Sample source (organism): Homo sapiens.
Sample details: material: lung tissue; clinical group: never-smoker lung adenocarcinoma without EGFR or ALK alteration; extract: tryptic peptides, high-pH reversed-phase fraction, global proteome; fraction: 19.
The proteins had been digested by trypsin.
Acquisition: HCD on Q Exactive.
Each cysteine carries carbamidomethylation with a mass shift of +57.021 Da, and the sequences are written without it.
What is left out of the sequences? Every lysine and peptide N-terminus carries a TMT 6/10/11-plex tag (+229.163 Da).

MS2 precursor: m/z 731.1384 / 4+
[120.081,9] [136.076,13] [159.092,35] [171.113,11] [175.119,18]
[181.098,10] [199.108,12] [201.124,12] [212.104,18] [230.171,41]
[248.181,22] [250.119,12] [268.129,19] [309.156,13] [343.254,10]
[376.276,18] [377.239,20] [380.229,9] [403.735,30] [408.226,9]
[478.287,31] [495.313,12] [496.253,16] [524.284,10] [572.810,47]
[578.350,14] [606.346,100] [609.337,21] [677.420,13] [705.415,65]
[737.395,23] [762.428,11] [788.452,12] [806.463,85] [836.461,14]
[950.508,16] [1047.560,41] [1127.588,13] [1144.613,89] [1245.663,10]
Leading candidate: FTQVTPTSLSAQWTPPNVQLTGYR [confident, 99%]
Modified residues: only the fixed ones | Molecular formula: C130[13C]4H206N33[15N]O39 | Error: -1.4 ppm | Explained intensity: 85% | Bonds covered: 14 of 23 | Protein's organism: Homo sapiens | Measured neutral mass: 2920.524 Da
Identified fragments:
[120.081,9][imm F] [136.076,13][imm Y] [159.092,35][imm W] [171.113,11][internal-TP-CO] [175.119,18][y1]
[181.098,10][internal-TP-H2O] [199.108,12][internal-TP] [201.124,12][internal-VT] [212.104,18][internal-PN] [230.171,41][intact tag]
[248.181,22][unknown] [250.119,12][unknown] [268.129,19][unknown] [309.156,13][internal-PPN] [343.254,10][unknown]
[376.276,18][unknown] [377.239,20][b1] [380.229,9][unknown] [403.735,30][unknown] [408.226,9][internal-PPNV]
[478.287,31][b2] [495.313,12][unknown] [496.253,16][y4] [524.284,10][y9++] [572.810,47][y10++]
[578.350,14][a3] [606.346,100][b3] [609.337,21][y5] [677.420,13][a4] [705.415,65][b4]
[737.395,23][y6] [762.428,11][unknown] [788.452,12][b5-H2O] [806.463,85][b5] [836.461,14][y7]
[950.508,16][y8] [1047.560,41][y9] [1127.588,13][y10-NH3] [1144.613,89][y10] [1245.663,10][y11]